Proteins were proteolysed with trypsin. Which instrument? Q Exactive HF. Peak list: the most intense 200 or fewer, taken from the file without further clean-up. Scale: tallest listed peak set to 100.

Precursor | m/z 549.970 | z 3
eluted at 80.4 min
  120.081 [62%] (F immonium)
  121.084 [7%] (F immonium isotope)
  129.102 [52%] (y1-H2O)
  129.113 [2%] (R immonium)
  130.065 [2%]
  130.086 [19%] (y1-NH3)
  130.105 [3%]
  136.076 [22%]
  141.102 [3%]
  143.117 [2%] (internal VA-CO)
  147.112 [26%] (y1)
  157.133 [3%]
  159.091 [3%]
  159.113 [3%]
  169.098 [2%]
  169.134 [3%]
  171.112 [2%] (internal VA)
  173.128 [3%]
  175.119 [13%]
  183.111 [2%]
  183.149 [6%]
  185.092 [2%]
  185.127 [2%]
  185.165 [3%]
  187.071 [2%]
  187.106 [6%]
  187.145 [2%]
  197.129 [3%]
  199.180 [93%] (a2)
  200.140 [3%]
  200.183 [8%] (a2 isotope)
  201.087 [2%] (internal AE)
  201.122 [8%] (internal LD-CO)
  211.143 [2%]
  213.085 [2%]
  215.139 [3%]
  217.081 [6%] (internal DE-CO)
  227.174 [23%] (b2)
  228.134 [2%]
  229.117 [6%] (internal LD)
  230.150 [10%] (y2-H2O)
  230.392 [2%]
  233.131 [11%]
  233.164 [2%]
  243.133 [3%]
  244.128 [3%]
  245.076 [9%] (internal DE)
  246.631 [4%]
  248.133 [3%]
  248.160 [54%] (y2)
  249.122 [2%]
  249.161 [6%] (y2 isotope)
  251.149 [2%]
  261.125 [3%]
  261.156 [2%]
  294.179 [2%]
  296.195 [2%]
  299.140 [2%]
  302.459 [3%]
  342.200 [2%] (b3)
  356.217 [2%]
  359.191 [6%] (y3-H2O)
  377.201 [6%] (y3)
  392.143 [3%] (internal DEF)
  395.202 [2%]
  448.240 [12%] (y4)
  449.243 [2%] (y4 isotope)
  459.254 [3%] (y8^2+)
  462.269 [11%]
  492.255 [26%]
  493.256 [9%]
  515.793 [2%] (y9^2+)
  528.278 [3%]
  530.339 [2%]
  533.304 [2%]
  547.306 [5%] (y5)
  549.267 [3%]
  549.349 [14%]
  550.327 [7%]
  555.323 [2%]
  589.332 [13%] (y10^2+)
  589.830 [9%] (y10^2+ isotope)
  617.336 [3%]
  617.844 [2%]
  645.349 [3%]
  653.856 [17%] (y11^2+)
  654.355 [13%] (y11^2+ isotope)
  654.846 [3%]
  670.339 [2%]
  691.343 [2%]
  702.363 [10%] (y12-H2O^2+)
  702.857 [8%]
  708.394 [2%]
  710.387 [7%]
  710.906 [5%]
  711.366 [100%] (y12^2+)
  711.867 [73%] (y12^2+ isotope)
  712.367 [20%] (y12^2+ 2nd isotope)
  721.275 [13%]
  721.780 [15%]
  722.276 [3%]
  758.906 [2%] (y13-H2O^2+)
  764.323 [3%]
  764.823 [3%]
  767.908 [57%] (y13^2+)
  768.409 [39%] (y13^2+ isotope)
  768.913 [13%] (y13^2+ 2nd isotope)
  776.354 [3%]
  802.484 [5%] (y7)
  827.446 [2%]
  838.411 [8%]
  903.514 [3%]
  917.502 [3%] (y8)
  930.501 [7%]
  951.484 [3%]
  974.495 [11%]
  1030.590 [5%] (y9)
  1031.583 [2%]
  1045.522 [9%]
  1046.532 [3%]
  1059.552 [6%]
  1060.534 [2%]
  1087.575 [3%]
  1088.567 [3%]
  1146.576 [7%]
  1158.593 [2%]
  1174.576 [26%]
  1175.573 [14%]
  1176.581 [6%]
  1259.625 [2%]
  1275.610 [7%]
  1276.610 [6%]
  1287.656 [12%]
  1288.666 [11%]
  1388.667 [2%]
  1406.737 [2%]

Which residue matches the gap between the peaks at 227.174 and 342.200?
gap=115.026; residue=aspartate (D); residue mass=115.027

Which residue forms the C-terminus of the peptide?
Lysine (K).

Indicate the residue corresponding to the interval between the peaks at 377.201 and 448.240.
Between the peaks lies a gap of 71.039, matching alanine (A), for which the residue mass is 71.037.

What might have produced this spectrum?
ILDEFLDRVVAETK
Confidence: high, 99%
Also possible: none in contention

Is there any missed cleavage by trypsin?
1; cleavage was missed after R8.

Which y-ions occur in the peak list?
y1, y2, y3, y4, y5, y7, y8, y9, y10, y11, y12 and y13.